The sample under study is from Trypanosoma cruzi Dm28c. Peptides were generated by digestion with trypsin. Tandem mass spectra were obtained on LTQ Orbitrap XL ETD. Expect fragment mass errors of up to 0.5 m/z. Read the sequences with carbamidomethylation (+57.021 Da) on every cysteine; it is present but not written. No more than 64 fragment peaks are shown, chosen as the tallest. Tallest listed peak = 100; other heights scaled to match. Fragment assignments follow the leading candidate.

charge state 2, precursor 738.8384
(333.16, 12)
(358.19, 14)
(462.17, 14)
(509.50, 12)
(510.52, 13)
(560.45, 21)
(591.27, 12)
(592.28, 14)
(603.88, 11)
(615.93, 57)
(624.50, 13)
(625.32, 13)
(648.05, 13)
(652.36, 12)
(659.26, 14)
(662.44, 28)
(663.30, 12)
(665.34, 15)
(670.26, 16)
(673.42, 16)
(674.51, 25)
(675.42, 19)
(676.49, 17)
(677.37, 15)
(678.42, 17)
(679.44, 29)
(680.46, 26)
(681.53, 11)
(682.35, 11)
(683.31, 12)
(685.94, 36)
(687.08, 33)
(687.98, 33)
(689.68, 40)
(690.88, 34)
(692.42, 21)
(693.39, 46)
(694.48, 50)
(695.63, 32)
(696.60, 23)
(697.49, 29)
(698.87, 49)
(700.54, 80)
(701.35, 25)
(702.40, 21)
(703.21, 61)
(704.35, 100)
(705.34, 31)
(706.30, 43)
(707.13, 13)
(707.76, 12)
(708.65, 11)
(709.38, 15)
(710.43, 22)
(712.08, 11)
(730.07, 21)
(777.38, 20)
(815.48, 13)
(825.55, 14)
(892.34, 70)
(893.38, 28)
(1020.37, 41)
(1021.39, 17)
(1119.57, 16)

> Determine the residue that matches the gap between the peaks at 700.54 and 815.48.
The match is aspartate (D): gap 114.94, residue mass 115.03.

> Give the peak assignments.
333.16 is y3+, 462.17 is y4+, 591.27 is y5+, 662.44 is y6+, 777.38 is y7+, 892.34 is y8+, 1020.37 is y9+, 1119.57 is y10+, 560.45 is y10++, 689.68 is y12++, 358.19 is b3+, 700.54 is b6+, 815.48 is b7+, 683.31 is b6-NH3+, 730.07 is precursor-H2O++, 663.30 is y6+ iso1, 701.35 is b6+ iso1, 893.38 is y8+ iso1, 1021.39 is y9+ iso1

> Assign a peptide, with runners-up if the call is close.
VEEVKDDAEEGEK
How sure: confident

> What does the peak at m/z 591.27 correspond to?
The peak at m/z 591.27 is assigned to y5+, which represents the last 5 residues (EEGEK), charge 1+.

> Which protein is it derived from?
Heat shock-like 85 kDa protein (P06660), residues 236 to 248 (shared; other genes: 15).

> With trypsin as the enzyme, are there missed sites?
1, namely after K5.